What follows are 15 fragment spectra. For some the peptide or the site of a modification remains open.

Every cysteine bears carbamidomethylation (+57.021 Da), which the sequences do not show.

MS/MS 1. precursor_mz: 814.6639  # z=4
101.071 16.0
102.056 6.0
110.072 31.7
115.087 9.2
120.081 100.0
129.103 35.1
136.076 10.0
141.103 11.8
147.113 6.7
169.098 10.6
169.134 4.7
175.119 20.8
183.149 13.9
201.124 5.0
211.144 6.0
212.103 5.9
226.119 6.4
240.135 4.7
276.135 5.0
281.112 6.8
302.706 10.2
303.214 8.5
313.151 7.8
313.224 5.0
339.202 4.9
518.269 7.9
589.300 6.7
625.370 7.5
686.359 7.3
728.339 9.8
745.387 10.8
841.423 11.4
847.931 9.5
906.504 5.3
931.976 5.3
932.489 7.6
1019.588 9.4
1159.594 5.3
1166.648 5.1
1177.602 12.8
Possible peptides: none found

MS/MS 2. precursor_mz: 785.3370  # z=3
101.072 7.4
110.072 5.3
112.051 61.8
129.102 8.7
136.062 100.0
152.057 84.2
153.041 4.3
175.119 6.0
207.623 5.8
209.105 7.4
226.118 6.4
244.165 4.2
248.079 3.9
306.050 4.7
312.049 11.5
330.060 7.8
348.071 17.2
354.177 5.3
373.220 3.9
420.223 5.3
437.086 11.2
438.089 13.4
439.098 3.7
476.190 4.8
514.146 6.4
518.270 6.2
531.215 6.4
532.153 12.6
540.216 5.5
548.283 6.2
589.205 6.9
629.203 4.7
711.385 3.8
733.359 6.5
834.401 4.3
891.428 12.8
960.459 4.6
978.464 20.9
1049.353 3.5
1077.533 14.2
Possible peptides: unidentified

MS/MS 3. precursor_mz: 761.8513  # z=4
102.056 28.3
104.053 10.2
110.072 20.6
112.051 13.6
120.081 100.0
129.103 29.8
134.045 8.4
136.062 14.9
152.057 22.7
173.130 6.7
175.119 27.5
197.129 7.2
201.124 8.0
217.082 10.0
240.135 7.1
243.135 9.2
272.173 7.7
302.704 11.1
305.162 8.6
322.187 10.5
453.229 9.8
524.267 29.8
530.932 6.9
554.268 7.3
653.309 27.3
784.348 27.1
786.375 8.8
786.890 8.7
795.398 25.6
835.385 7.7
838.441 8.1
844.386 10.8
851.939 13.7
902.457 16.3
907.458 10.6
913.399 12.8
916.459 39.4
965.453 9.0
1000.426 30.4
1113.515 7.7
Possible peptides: no confident match

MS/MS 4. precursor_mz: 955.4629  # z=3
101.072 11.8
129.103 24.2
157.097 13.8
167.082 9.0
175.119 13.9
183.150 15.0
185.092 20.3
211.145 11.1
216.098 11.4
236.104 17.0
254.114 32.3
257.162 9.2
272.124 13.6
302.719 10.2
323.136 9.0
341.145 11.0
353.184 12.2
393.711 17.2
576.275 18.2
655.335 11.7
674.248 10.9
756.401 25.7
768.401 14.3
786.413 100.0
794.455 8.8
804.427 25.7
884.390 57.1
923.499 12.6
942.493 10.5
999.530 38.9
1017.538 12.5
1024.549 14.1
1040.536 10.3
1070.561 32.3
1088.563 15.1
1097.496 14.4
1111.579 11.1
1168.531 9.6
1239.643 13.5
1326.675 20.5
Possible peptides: unknown

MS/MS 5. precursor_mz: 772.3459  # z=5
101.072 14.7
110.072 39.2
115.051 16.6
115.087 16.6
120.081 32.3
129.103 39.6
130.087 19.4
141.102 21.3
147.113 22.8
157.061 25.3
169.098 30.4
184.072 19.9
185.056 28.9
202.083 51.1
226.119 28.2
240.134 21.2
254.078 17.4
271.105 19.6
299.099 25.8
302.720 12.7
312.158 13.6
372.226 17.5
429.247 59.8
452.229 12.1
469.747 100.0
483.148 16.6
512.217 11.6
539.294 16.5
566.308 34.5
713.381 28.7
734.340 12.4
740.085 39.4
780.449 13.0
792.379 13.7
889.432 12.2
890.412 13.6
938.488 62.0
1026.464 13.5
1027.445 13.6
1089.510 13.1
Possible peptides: unassigned

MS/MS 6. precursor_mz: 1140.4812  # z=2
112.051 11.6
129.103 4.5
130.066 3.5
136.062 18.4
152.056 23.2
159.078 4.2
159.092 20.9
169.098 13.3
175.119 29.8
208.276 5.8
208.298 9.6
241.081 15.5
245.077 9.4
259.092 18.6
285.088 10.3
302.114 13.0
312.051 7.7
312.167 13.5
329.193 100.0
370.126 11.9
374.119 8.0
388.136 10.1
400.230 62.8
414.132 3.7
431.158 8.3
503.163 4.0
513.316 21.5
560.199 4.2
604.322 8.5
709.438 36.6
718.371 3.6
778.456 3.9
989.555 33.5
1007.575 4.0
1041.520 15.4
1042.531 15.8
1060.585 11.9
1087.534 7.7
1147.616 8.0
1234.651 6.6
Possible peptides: none found

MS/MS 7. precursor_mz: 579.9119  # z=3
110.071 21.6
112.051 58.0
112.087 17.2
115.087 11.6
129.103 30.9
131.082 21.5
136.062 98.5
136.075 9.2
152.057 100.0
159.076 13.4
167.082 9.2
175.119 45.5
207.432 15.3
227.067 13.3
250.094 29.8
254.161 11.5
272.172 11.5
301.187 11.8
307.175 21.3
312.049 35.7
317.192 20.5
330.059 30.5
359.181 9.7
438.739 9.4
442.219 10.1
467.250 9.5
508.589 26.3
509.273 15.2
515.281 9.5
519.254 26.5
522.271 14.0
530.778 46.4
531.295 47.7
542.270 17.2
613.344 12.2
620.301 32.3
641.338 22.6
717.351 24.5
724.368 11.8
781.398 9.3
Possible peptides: {"SASRAS(ph)VTT(ph)PTSDAAR": "low, 40%", "SAS(ph)RASVTT(ph)PTSDAAR": "very low, 25%", "SASRAS(ph)VT(ph)TPTSDAAR": "very low, 10%", "SAS(ph)RASVT(ph)TPTSDAAR": "very low, 10%"}
Same sequence; the site is what is uncertain.
Identified fragments (best match):
* 175.12 = y(1)
* 620.30 = y(6)
* 519.25 = y(5)
* 717.35 = y(7)
* 641.34 = b(7)-98
* 131.08 = a(2)
* 317.19 = y(3)
* 542.27 = b(6)-98
* 112.09 = R-17 immonium
* 159.08 = b(2)
* 359.18 = y(7)^2+

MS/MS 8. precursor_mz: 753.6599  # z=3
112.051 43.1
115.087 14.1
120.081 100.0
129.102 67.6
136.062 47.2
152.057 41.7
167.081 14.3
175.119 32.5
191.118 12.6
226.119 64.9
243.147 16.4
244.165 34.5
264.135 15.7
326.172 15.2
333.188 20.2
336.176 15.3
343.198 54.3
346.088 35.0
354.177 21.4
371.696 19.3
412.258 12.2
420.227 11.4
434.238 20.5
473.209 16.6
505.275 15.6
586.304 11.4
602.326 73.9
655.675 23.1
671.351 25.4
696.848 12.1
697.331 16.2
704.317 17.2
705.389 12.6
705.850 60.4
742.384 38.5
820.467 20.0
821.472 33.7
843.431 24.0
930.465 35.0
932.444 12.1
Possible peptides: {"KTSISANTS(ph)NFSTAS(ph)PATASR": "very low, 25%", "KTS(ph)ISANTSNFSTAS(ph)PATASR": "very low, 20%", "KTSIS(ph)ANTSNFSTAS(ph)PATASR": "very low, 15%", "KTSISANT(ph)SNFSTAS(ph)PATASR": "very low, 10%"}
Same sequence; the site is what is uncertain.
Identified fragments (best match):
* 120.08 = F immonium
* 602.33 = y(6)
* 742.38 = y(8)-98
* 930.47 = y(10)-98
* 175.12 = y(1)
* 671.35 = y(7)-98
* 843.43 = y(9)-98
* 434.24 = y(4)
* 333.19 = y(3)
* 371.70 = y(8)-98^2+
* 505.28 = y(5)
* 336.18 = y(7)-98^2+
* 412.26 = b(4)-18
* 696.85 = b(14)-98^2+

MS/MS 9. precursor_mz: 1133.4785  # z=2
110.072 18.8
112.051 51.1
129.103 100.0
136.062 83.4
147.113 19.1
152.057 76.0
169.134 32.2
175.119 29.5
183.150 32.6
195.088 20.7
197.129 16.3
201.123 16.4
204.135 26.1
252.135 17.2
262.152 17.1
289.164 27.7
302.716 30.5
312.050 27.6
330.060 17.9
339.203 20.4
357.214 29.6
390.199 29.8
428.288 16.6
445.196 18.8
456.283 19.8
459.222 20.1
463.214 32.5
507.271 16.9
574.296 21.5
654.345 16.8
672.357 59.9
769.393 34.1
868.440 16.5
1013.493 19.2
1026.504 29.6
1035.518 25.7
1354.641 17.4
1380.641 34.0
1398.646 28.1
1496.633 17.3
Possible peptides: unknown

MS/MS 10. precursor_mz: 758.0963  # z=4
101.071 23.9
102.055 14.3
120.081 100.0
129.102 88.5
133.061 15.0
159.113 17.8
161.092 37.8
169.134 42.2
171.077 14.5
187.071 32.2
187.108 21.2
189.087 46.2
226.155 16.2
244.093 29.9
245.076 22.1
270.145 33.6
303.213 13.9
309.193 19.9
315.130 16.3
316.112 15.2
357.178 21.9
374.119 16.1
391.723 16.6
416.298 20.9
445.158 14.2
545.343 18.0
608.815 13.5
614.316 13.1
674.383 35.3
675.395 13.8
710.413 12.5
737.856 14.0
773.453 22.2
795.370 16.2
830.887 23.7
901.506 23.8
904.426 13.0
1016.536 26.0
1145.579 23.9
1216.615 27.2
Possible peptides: {"TSVSVGT(ph)PVADQFADEEAEDQVEELRK": "moderate, 70%", "TSVS(ph)VGTPVADQFADEEAEDQVEELRK": "very low, 20%", "TS(ph)VSVGTPVADQFADEEAEDQVEELRK": "very low, 5%"}
Same sequence; the site is what is uncertain.
Identified fragments (best match):
* 120.08 = F immonium
* 129.10 = y(1)-18
* 189.09 = b(2)
* 161.09 = a(2)
* 674.38 = y(5)
* 270.15 = b(3)-18
* 187.07 = int(AD)
* 244.09 = int(DQ)
* 1216.62 = y(10)
* 1016.54 = y(8)
* 101.07 = Q immonium
* 1145.58 = y(9)
* 901.51 = y(7)
* 830.89 = y(14)^2+
* 773.45 = y(6)
* 245.08 = int(DE)
* 357.18 = b(4)-18
* 187.11 = int(SV)
* 416.30 = y(3)
* 545.34 = y(4)
* 159.11 = int(SV-28)
* 315.13 = int(ADQ)
* 795.37 = y(13)^2+
* 374.12 = int(DEE)
* 316.11 = int(ADE)
* 171.08 = b(2)-18
* 102.06 = E immonium
* 445.16 = int(ADEE)
* 737.86 = y(12)^2+
* 303.21 = y(2)
* 675.40 = y(5) isotope
* 608.82 = y(10)^2+
* 614.32 = b(7)-98
* 904.43 = y(15)^2+

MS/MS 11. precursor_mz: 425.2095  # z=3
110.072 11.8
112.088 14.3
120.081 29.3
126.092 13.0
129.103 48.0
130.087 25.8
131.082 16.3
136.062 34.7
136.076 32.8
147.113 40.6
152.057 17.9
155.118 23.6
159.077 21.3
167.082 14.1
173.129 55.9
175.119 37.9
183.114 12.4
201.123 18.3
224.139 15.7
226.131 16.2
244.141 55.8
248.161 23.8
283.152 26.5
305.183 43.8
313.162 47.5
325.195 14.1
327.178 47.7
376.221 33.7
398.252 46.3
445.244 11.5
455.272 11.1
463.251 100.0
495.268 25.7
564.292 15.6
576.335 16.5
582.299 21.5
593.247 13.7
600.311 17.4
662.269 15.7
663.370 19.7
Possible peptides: {"RSS(ph)LSSLSAGTK": "moderate, 65%", "RS(ph)SLSSLSAGTK": "very low, 20%", "RSSLS(ph)SLSAGTK": "very low, 10%"}
Same sequence; the site is what is uncertain.
Identified fragments (best match):
* 463.25 = y(5)
* 173.13 = int(LS-28)
* 244.14 = b(2)
* 129.10 = y(1)-18
* 313.16 = b(3)-98
* 305.18 = y(3)
* 147.11 = y(1)
* 376.22 = y(4)
* 130.09 = y(1)-17
* 248.16 = y(2)
* 159.08 = int(SA)
* 663.37 = y(7)
* 201.12 = int(LS)
* 600.31 = b(6)-98
* 576.34 = y(6)
* 131.08 = int(SA-28)
* 226.13 = b(2)-18
* 112.09 = R-17 immonium
* 593.25 = b(5)-18
* 183.11 = int(LS-18)
* 445.24 = y(5)-18

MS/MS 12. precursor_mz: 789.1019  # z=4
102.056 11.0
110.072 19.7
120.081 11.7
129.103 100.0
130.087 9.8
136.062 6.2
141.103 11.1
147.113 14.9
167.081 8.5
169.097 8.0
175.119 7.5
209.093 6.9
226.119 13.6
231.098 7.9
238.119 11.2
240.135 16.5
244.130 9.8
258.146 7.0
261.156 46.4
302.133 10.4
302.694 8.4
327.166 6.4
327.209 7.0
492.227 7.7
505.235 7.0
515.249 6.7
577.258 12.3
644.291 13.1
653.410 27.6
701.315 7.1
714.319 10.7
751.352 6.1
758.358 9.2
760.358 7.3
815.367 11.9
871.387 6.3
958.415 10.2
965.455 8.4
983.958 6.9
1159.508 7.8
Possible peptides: {"KEEGAEGSTS(ph)PATEALKDITNETHNSDNK": "low, 55%", "KEEGAEGS(ph)TSPATEALKDITNETHNSDNK": "very low, 20%", "KEEGAEGST(ph)SPATEALKDITNETHNSDNK": "very low, 15%"}
Same sequence; the site is what is uncertain.
Identified fragments (best match):
* 129.10 = y(1)-18
* 261.16 = y(2)
* 110.07 = H immonium
* 240.14 = b(2)-18
* 147.11 = y(1)
* 644.29 = b(6)
* 577.26 = y(5)
* 815.37 = y(7)
* 141.10 = int(PA-28)
* 102.06 = E immonium
* 714.32 = y(6)
* 302.13 = int(ATE)
* 958.42 = b(10)-98
* 130.09 = y(1)-17
* 244.13 = y(2)-17
* 758.36 = y(13)^2+
* 965.46 = y(17)^2+
* 169.10 = int(PA)
* 231.10 = int(TE)
* 1159.51 = y(10)
* 701.32 = b(7)
* 258.15 = b(2)
* 515.25 = b(5)
* 871.39 = b(9)-18

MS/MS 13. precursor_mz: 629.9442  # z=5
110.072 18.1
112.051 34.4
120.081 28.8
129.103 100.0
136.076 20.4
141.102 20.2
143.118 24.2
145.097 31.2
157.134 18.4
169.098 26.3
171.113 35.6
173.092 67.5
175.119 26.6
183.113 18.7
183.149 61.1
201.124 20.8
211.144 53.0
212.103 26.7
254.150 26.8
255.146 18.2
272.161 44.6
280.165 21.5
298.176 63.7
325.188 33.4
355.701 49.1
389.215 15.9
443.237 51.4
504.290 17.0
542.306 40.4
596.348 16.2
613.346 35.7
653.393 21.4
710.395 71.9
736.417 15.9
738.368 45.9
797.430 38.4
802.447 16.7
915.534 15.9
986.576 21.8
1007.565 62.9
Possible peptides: unknown

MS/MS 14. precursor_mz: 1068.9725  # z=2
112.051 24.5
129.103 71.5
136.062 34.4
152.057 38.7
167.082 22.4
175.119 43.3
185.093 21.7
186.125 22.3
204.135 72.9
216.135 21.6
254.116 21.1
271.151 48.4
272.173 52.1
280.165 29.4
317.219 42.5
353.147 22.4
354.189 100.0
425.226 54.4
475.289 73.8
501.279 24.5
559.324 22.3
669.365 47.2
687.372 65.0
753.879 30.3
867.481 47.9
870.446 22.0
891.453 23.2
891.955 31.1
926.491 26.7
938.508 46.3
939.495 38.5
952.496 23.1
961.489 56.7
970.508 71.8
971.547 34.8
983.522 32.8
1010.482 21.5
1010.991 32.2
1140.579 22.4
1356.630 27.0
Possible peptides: unidentified

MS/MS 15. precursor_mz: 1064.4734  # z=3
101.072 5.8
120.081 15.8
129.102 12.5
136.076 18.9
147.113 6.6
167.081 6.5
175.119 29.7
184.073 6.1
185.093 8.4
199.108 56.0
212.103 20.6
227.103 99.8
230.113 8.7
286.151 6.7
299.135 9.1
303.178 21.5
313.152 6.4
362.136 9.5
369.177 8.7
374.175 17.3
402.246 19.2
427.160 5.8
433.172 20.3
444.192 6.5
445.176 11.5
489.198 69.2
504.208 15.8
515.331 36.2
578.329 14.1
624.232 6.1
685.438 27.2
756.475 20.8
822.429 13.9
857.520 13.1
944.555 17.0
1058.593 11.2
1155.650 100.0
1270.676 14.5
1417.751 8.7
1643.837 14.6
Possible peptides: no confident match

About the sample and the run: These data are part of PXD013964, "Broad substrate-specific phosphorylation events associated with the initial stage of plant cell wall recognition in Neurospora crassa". The biological source of the sample is Neurospora crassa. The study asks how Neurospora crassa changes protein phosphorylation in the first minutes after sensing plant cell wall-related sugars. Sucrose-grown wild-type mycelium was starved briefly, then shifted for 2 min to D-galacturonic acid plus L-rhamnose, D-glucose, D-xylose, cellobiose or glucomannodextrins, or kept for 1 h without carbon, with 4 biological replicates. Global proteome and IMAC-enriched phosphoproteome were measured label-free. Mass spectrometer used: Q Exactive.